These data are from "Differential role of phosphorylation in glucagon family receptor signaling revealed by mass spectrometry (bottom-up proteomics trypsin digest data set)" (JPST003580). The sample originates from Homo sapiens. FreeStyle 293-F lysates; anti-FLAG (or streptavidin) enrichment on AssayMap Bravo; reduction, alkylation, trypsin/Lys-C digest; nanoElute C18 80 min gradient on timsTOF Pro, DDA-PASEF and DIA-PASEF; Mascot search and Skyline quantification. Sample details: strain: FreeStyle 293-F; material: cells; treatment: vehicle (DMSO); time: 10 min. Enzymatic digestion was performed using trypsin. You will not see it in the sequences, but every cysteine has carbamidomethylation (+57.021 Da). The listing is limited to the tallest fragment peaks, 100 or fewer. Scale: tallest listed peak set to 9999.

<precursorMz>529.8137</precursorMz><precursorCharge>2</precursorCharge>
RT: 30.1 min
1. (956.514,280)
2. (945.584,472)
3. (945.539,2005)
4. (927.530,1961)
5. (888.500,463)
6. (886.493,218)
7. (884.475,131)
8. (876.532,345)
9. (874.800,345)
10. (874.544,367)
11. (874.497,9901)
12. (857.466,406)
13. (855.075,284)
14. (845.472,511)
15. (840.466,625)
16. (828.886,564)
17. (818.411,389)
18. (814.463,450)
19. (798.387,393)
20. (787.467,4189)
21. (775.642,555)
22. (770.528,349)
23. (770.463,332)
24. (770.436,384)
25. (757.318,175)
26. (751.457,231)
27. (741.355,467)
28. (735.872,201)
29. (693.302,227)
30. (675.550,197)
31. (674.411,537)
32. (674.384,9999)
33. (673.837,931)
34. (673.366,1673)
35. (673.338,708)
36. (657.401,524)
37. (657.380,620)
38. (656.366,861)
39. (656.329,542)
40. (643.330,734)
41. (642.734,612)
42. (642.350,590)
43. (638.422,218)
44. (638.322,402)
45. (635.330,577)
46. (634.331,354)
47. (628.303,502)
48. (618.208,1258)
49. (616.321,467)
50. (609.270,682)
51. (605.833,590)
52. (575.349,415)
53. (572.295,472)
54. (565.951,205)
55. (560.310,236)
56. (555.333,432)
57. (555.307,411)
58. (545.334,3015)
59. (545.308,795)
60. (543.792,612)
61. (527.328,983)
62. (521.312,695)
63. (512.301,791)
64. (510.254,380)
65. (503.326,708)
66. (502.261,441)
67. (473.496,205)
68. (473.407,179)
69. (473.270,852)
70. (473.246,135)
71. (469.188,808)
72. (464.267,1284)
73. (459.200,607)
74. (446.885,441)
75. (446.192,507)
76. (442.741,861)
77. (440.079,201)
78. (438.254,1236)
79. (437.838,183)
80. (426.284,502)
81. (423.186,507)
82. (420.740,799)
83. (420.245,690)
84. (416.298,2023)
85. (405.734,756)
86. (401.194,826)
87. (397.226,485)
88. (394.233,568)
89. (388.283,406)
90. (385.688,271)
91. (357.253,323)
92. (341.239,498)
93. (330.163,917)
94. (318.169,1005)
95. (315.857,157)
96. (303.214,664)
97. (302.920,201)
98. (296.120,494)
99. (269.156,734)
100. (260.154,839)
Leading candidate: LASLEELKR
How sure: 0.99
Modifications: none | Elemental formula: C46H83N13O15 | Theoretical neutral mass: 1057.6132 Da | Error: -0.3 ppm | Intensity explained: 48% | Backbone bonds with an ion: 7 of 8 | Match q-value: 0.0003 | Protein: Desmoplakin (DSP, P15924) | Precursor neutral mass: 1057.613 Da
What each peak is:
303.214 y2
416.298 y3
545.334 y4
674.384 y5
787.467 y6
394.233 y6²⁺
874.497 y7
945.539 y8
473.270 y8²⁺
643.330 b6
527.328 y4-H2O
656.366 y5-H2O
770.436 y6-NH3
857.466 y7-NH3
927.530 y8-H2O
464.267 y8-H2O²⁺